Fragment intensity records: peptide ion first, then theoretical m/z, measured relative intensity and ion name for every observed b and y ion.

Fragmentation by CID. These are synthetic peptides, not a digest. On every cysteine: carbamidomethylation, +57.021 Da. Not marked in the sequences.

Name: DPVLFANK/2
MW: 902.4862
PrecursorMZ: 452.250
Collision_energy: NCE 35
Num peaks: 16
147.113 20 y1
213.087 200 b2
261.156 80 y2
296.676 60 y5²⁺
312.155 689 b3
332.193 220 y3
346.211 180 y6²⁺
394.737 300 y7²⁺
425.239 609 b4
479.261 999 y4
572.308 210 b5
592.345 969 y5
643.345 130 b6
691.414 340 y6
757.388 60 b7
788.466 20 y7

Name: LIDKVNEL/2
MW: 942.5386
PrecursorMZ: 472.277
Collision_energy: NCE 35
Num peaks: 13
227.175 270 b2
261.145 20 y2
342.202 50 b3
359.193 30 y6²⁺
375.187 40 y3
406.729 260 b7²⁺
415.735 60 y7²⁺
569.366 50 b5
602.351 40 y5
683.409 70 b6
717.378 999 y6
812.451 210 b7
830.462 50 y7

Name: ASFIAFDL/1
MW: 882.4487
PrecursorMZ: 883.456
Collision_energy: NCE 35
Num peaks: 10
306.145 40 b3
394.197 10 y3
419.229 170 b4
465.234 60 y4
490.266 280 b5
578.318 80 y5
637.334 759 b6
725.387 150 y6
752.361 999 b7
812.419 100 y7

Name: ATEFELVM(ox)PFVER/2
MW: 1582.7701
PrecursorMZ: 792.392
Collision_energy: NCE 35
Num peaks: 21
304.162 70 y2
403.230 40 y3
449.203 20 b4
503.773 10 y8²⁺
550.298 60 y4
578.246 70 b5
641.829 40 y10²⁺
647.351 999 y5
691.330 220 b6
706.350 50 y11²⁺
756.874 30 y12²⁺
893.455 390 y7
937.434 460 b8
1006.539 220 y8
1034.486 10 b9
1135.582 110 y9
1181.555 40 b10
1280.623 80 b11
1282.650 50 y10
1409.666 30 b12
1411.693 30 y11

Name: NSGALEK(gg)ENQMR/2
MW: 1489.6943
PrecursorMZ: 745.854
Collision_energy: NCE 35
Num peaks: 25
259.104 100 b3
306.159 180 y2
330.141 160 b4
434.218 180 y3
443.225 90 b5
460.224 10 y6²⁺
524.746 60 y7²⁺
548.261 480 y4
572.267 140 b6
581.288 170 y8²⁺
616.806 150 y9²⁺
645.317 569 y10²⁺
658.799 20 b11²⁺
677.304 589 y5
688.833 999 y11²⁺
814.405 200 b7
919.441 639 y6
943.448 170 b8
1048.484 609 y7
1057.491 90 b9
1161.568 340 y8
1185.549 130 b10
1232.605 60 y9
1289.627 30 y10
1316.590 90 b11

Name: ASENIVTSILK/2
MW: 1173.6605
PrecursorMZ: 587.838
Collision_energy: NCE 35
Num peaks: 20
260.197 290 y2
288.119 20 b3
373.281 180 y3
387.260 10 y7²⁺
402.162 60 b4
444.282 10 y8²⁺
460.313 210 y4
508.803 130 y9²⁺
515.246 400 b5
552.319 90 y10²⁺
561.361 430 y5
614.314 130 b6
660.429 999 y6
715.362 80 b7
773.513 150 y7
802.394 100 b8
887.556 220 y8
915.478 370 b9
1016.599 80 y9
1028.562 140 b10

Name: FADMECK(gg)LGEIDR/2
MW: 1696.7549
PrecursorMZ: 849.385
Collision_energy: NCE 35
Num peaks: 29
290.146 100 y2
334.140 130 b3
403.230 250 y3
465.180 30 b4
472.762 10 y7²⁺
498.699 10 b7²⁺
532.273 200 y4
552.777 60 y8²⁺
589.294 999 y5
594.223 90 b5
617.298 40 y9²⁺
648.273 10 b10²⁺
682.818 300 y10²⁺
702.378 509 y6
704.815 10 b11²⁺
740.332 410 y11²⁺
754.253 80 b6
775.851 100 y12²⁺
944.516 220 y7
996.391 210 b7
1104.547 470 y8
1109.475 500 b8
1166.497 90 b9
1233.589 240 y9
1295.539 170 b10
1364.630 50 y10
1408.624 120 b11
1479.657 30 y11
1523.651 90 b12

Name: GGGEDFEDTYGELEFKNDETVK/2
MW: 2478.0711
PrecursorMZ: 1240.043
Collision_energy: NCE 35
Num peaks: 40
416.141 50 b5
476.271 180 y4
563.210 40 b6
591.298 70 y5
676.341 10 y11²⁺
692.252 80 b7
705.341 290 y6
807.279 220 b8
833.436 310 y7
836.907 70 y14²⁺
887.876 20 b16²⁺
894.420 90 y15²⁺
908.327 80 b9
944.897 40 b17²⁺
958.942 70 y16²⁺
980.505 809 y8
1002.411 30 b18²⁺
1032.476 839 y17²⁺
1066.932 50 b19²⁺
1071.390 120 b10
1089.989 280 y18²⁺
1109.547 519 y9
1128.412 40 b11
1154.511 70 y19²⁺
1166.990 120 b21²⁺
1183.021 360 y20²⁺
1211.532 60 y21²⁺
1222.631 839 y10
1257.454 100 b12
1351.674 220 y11
1370.538 130 b13
1408.695 969 y12
1499.581 160 b14
1571.759 490 y13
1646.649 100 b15
1672.807 999 y14
1774.744 100 b16
1787.833 360 y15
1888.787 20 b17
1916.876 60 y16

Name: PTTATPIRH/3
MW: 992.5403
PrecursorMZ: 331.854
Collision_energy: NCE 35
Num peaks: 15
156.077 90 y1
199.108 100 b2
261.661 999 y4²⁺
300.155 90 b3
312.178 290 y2
347.703 30 y6²⁺
371.193 240 b4
398.227 280 y7²⁺
419.743 220 b8²⁺
425.262 140 y3
448.751 370 y8²⁺
472.240 90 b5
522.315 420 y4
623.362 30 y5
694.399 10 y6